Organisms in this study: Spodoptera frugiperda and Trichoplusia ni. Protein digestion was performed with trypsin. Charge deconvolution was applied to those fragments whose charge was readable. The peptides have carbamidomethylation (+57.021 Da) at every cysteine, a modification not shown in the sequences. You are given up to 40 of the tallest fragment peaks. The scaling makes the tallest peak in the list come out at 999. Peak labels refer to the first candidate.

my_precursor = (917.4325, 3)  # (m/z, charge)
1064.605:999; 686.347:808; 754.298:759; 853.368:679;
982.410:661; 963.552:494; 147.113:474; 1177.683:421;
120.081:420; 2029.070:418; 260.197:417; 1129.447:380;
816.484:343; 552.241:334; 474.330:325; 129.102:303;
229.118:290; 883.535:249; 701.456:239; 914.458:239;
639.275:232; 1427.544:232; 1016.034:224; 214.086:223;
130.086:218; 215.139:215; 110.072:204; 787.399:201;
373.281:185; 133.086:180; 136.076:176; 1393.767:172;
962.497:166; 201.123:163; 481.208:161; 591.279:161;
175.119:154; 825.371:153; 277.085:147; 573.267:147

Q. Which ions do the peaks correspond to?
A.
ion	m/z
y1 +K	147.11
y2 +L	260.20
y3 +I	373.28
y4 +T	474.33
y6 +NL	701.46
y7 +D	816.48
y8 +F	963.55
y9 +T	1064.61
y10 +I	1177.68
y12 +SE	1393.77
b2 +VE	229.12
b4 +DH	481.21
b5 +A	552.24
b6 +S	639.28
b7 +D	754.30
b8 +V	853.37
b9 +E	982.41
b10 +M[Oxidation]	1129.45
y1-H2O	129.10
y1-NH3	130.09
b13-NH3	1427.54
a2	201.12
a8	825.37
int IT	215.14
int EM[Oxidation]	277.09
Imm-H	110.07
Imm-F	120.08

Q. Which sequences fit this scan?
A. VEDHASDVEM[Oxidation]NNSEITFDNLTILK
Estimated confidence: 0.99
Other contenders: none

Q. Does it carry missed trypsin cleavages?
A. No.

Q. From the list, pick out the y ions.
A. y1, y2, y3, y4, y6, y7, y8, y9, y10 and y12.